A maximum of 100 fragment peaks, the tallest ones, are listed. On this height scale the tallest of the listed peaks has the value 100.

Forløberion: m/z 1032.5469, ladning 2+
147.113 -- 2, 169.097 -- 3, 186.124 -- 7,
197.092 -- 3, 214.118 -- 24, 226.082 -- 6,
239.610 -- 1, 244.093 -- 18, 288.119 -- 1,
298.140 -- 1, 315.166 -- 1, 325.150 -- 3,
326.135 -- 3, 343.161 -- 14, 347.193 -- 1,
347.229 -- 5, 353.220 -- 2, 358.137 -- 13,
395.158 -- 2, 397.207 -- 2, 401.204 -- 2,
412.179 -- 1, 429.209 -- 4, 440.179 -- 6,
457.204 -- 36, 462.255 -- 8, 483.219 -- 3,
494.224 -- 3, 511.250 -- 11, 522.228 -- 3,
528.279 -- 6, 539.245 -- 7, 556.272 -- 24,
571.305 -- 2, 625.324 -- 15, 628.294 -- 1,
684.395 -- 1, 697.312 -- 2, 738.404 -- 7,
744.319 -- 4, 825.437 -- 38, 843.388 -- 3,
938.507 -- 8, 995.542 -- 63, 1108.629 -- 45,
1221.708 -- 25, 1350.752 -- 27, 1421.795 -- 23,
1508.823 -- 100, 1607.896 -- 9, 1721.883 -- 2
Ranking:
- VNENVSAEILGISLYDSIK - 99%
Formula: C91H150N22O32
Share of listed intensity explained: 93%
Cleavages seen: 16 of 18
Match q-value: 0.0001
Source protein: Putative adenylate kinase (NVIE_022570, A0A060HIW5)
Species: Nitrososphaera viennensis
Observed mass: 2063.079 Da
Order taken from the database: V1-N2, S17-I18
Ions assigned: 147.113: y1, 347.229: y3, 462.255: y4, 625.324: y5, 738.404: y6, 825.437: y7, 938.507: y8, 995.542: y9, 1108.629: y10, 1221.708: y11, 1350.752: y12, 1421.795: y13, 1508.823: y14, 1607.896: y15, 214.118: b2, 343.161: b3, 457.204: b4, 556.272: b5, 843.388: b8, 197.092: b2-NH3, 325.150: b3-H2O, 326.135: b3-NH3, 440.179: b4-NH3, 539.245: b5-NH3, 697.312: b7-NH3, 186.124: a2, 315.166: a3, 429.209: a4, 528.279: a5, 226.082: NE-H2O internal, 244.093: NE internal, 288.119: SAE internal, 358.137: NEN internal, 401.204: SAEI internal

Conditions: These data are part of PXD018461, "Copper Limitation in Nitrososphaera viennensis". Material from Nitrososphaera viennensis EN76 was analysed. Enzyme used for proteolysis: trypsin. The instrument was Q Exactive Plus. Processing: isotope clusters collapsed and converted to charge 1; other peaks left as measured.